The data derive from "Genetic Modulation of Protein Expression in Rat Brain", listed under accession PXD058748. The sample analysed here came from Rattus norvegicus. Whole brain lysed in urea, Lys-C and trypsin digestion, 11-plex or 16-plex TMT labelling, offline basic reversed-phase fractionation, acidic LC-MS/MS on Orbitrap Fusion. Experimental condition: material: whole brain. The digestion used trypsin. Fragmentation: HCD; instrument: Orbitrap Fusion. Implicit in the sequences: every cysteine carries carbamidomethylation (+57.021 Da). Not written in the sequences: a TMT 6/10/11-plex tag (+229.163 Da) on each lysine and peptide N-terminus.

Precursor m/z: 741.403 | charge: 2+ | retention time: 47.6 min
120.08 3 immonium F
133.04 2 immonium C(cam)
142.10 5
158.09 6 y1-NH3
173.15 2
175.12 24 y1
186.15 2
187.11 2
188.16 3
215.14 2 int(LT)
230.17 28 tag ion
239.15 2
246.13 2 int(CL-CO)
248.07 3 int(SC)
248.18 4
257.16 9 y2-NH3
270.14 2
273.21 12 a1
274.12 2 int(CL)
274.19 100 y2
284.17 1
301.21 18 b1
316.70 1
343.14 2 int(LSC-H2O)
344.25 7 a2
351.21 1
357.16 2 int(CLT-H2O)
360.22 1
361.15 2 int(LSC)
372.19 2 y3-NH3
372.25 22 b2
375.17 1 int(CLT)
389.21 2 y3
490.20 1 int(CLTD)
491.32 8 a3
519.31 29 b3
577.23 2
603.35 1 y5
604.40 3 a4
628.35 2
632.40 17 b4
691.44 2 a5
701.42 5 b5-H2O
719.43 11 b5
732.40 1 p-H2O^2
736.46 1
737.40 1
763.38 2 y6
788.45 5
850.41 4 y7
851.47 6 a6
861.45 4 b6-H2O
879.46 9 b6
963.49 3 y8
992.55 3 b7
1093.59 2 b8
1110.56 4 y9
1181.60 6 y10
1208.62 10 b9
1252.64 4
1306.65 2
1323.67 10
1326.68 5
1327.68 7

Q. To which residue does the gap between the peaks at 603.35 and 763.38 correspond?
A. The spacing comes out at 160.03. That corresponds to cysteine (C) with carbamidomethylation, residue mass 160.03.

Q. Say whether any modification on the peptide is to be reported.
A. No reportable modification.

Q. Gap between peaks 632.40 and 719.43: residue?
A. The two peaks differ by 87.03; this matches serine (S), residue mass 87.03.

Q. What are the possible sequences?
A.
  AAFLSCLTDVR - 99%

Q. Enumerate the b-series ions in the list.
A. b1, b2, b3, b4, b5, b6, b7, b8 and b9.

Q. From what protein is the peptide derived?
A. Vacuolar protein sorting-associated protein 51 homolog (Vps51, A6HZC7), residues 416 to 426.

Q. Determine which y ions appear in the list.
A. y1, y2, y3, y5, y6, y7, y8, y9 and y10.